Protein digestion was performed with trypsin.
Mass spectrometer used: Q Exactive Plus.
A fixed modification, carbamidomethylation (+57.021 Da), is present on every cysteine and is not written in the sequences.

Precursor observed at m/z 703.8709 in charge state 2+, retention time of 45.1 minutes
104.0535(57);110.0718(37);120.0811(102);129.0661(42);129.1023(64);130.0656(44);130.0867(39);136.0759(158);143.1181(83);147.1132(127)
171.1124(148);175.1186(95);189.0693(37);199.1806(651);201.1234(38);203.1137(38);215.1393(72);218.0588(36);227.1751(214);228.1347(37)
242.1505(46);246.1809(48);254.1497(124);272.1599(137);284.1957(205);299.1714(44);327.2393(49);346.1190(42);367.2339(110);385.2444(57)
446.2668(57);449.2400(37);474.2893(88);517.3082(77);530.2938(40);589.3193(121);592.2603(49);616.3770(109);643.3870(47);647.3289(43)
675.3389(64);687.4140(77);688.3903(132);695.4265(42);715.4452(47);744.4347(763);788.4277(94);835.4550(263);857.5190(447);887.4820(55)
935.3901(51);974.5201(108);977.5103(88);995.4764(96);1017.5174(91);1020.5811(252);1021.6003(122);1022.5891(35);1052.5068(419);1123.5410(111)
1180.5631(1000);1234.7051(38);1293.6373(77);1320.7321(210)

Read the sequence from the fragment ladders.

Precursor m/z = 703.8709, charge = 2+, neutral mass = 1405.727 Da.

The y series goes from the C-terminus, and its starting value is water plus a proton (19.018):
y1 147.1132: +128.0954 = K
y2 246.1809: +99.0677 = V
y4 474.2893: +228.1084 = perhaps D + L/I, or E + V, or M + P (order unknown)
y5 589.3193: +115.0300 = D
y6 688.3903: +99.0710 = V
y7 835.4550: +147.0647 = F
y8 995.4764: +160.0214 = C(+57.02)
y9 1052.5068: +57.0304 = G
y10 1123.5410: +71.0342 = A
y11 1180.5631: +57.0221 = G
y12 1293.6373: +113.0742 = L/I
MH+ exceeds the last y ion by 113.10, corresponding to L/I

Beginning at a proton (1.007), read the b ions from the N-terminus:
b2 227.1751: +226.1678 = a gap consistent with L/I + L/I
b3 284.1957: +57.0206 = G

Sequence with mass gaps: LLGAGCFVD<gap 228.1084>VK. I and L are not distinguished.

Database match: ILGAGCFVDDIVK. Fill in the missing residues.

228.1084: DI, 228.111 by calculation
The whole peptide comes to 1405.728 Da, against 1405.727 measured.

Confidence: 99%
Peak labels:
ion	m/z
immonium F	120.08
internal GA	129.07
y1-H2O	129.10
y1-NH3	130.09
internal LG-CO	143.12
y1	147.11
internal LG	171.11
a2	199.18
internal GC	218.06
b2	227.18
internal LGA	242.15
y2	246.18
b3	284.20
internal LGAG	299.17
internal GAGC	346.12
y4	474.29
y5	589.32
y12++	647.33
y6	688.39
y7	835.46
y8	995.48
y9	1052.51
y10	1123.54
y11	1180.56
y12	1293.64